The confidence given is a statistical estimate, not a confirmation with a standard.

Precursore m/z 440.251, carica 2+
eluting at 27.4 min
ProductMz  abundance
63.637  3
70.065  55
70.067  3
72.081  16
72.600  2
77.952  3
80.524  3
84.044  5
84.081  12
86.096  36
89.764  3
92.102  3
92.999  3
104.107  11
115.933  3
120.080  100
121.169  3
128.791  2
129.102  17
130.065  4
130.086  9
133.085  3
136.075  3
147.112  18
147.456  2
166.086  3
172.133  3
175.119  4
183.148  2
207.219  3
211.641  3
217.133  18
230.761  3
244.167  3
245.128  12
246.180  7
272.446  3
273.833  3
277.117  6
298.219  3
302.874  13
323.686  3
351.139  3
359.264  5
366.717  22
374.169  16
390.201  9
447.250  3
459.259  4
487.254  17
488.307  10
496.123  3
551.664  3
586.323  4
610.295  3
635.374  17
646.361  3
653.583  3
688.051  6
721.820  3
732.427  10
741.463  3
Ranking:
1) FPFELVK (0.60)
2) FPFEIVK (0.35)
The sequence fits with Ile and with Leu.
Neutral mass: 878.487 Da
Assignments for the leading candidate: 147.11 [y1]; 246.18 [y2]; 359.26 [y3]; 488.31 [y4]; 635.37 [y5]; 732.43 [y6]; 366.72 [y6(2+)]; 245.13 [b2]; 129.10 [y1-18]; 130.09 [y1-17]; 217.13 [a2]; 277.12 [int. FE]; 374.17 [int. PFE]; 390.20 [int. FEL]; 487.25 [int. PFEL]; 586.32 [int. PFELV]; 70.07 [immonium P]; 72.08 [immonium V]; 84.04 [immonium E-18]; 84.08 [immonium K-17]; 86.10 [immonium L/I]; 120.08 [immonium F]

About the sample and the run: Sample organism: Mus musculus. Recorded for this sample: genotype: wild type; treatment: anti-DBT antibody pull-down. The enzyme used for digestion was trypsin. MS/MS on Q Exactive, fragmentation by HCD.